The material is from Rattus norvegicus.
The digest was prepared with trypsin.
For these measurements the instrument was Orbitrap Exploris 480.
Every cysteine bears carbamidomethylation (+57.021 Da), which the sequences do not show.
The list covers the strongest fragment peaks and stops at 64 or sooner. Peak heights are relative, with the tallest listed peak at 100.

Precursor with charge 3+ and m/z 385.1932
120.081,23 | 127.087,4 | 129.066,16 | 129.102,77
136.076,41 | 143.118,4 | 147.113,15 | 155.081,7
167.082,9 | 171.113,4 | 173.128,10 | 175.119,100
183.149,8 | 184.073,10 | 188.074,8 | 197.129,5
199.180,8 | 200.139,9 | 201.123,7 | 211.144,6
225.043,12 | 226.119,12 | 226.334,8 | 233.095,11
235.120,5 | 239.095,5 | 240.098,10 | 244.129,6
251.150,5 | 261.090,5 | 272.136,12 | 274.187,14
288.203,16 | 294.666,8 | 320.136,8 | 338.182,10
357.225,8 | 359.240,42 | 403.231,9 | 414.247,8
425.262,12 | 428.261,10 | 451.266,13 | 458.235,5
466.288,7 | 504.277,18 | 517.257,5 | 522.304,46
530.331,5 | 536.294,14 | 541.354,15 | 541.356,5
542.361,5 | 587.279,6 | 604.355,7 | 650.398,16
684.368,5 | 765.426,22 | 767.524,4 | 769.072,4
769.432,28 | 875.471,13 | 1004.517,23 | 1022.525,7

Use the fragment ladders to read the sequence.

The precursor at m/z 385.1932, charge 3+, has a neutral mass of 1152.558 Da.

From the C-terminus, the y series, with water plus one proton (19.018) as its origin:
y1 175.119: +156.101 = R
y2 288.203: +113.084 = L/I
y3 359.240: +71.037 = A
y4 522.304: +163.064 = Y
y5 650.398: +128.094 = K
y6 765.426: +115.028 = D
y8 1022.525: +257.099 = maybe A + W, or C(+57.02) + P, or E + Q; order not shown
Subtract the last y ion from the whole peptide (MH+): 131.04 = M

What the steps support is M[257.099 Da]DKYALR; they leave the rest open. I and L are not distinguished.

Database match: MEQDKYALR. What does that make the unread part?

The gap of 257.099 is EQ, calculated 257.101.
Its calculated mass is 1152.560 Da, and the precursor gives 1152.558.

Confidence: 99%
Peak assignments:
m/z 136.076: imm Y
m/z 175.119: y1
m/z 233.095: a2
m/z 261.090: b2
m/z 288.203: y2
m/z 359.240: y3
m/z 522.304: y4
m/z 650.398: y5
m/z 765.426: y6
m/z 875.471: y7-H2O
m/z 1004.517: y8-H2O
m/z 1022.525: y8